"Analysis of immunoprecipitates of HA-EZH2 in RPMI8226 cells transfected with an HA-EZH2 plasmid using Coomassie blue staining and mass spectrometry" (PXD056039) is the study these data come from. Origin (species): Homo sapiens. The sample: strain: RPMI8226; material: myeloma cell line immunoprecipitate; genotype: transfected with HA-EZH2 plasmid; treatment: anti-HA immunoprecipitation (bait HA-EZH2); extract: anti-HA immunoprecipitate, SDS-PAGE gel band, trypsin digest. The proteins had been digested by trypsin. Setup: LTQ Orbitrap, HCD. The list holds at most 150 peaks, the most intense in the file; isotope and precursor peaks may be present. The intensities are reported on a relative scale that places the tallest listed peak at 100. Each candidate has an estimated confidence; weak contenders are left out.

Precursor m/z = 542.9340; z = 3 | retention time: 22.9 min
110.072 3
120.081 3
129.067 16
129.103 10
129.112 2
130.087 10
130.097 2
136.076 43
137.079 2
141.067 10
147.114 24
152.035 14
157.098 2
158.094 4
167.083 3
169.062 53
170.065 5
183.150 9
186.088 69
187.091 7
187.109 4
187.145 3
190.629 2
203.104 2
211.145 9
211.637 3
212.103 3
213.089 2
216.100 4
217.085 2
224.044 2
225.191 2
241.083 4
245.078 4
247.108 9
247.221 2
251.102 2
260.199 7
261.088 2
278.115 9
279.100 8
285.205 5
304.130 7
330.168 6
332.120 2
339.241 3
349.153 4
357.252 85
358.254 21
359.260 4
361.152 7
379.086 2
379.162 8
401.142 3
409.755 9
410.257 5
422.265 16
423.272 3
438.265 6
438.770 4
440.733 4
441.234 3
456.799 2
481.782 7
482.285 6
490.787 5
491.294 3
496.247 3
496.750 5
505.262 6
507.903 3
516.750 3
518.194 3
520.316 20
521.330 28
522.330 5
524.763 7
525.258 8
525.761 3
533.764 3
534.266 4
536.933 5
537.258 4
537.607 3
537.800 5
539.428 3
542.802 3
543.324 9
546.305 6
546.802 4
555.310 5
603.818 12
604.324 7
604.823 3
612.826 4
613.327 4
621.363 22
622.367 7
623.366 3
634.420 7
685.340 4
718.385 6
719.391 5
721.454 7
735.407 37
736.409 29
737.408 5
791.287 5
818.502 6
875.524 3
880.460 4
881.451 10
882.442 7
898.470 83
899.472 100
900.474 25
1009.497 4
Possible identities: no confident match